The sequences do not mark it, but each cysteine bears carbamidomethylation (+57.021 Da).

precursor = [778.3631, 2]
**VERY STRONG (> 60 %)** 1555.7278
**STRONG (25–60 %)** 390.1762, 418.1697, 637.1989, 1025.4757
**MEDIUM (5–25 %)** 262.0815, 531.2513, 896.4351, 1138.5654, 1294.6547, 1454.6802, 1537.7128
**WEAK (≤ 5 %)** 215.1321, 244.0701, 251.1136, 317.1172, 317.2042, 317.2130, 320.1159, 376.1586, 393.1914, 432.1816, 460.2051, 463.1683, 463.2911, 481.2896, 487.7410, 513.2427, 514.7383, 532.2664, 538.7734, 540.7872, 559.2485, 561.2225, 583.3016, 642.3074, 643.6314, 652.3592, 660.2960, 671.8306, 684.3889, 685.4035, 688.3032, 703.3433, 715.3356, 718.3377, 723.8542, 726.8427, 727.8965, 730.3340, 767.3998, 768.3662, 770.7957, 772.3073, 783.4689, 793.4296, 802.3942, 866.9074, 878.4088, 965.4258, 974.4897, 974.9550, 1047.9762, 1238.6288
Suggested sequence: TCGVIEEDTAYGIK
Reliability: near certain, 99%
Mods: only the fixed ones
Formula: C66H106N16O25S
Mass error: -7.7 ppm
Cleavages seen: 8 of 13
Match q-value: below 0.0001
Measured neutral mass: 1554.712 Da
Stretches of unproven order: G3-V4, T9-Y11, G12-K14
Matched peaks: 1555.73 -> precursor, 418.17 -> b4, 390.18 -> a4, 1025.48 -> y9, 531.25 -> b5, 262.08 -> b2, 896.44 -> y8, 1138.57 -> y10, 1294.65 -> y12, 1454.68 -> y13, 652.36 -> y6, 660.30 -> b6, 513.24 -> y9^2, 767.40 -> y7, 878.41 -> y8-H2O, 317.21 -> y3

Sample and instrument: The digest was prepared with trypsin.